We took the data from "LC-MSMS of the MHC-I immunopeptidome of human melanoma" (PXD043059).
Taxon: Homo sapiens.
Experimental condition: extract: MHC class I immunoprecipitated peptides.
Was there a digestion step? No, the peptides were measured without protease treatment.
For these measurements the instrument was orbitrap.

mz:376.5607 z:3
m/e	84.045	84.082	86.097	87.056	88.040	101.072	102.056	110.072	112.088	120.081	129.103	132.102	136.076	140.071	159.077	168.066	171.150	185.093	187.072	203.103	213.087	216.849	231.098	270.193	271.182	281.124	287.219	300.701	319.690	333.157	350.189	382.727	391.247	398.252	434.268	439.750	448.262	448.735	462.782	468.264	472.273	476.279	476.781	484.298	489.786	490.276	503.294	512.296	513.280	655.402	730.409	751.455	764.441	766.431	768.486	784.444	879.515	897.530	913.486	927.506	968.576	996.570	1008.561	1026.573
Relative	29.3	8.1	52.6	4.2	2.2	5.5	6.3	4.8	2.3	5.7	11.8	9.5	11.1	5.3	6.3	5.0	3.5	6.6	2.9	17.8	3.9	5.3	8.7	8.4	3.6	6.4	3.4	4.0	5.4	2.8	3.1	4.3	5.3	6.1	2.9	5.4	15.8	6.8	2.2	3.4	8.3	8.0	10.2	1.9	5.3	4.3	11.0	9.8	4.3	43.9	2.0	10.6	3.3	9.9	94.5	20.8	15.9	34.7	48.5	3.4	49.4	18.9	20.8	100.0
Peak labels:
ion	m/z
y1	132.102
y4	503.294
y6	730.409
b2	270.193
b3	398.252
b4	512.296
b6^2	391.247
b7^2	448.262
b8	996.570
b6-NH3	764.441
b6-NH3^2	382.727
b7-NH3^2	439.750
b8-H2O^2	489.786
b8-NH3^2	490.276
a4	484.298
a8	968.576
imm(Q-NH3)	84.045
imm(L/I)	86.097
imm(N)	87.056
imm(Q)	101.072
imm(R-NH3)	112.088
Top candidate: RLQNIRNTI
Match probability: 99%
Error: +2.8 ppm
Intensity explained: 30%
Backbone bonds with an ion: 7 of 8
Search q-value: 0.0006
Source protein: Laminin subunit gamma-1 (LAMC1, P11047)
Organism: Homo sapiens
Precursor neutral mass: 1126.660 Da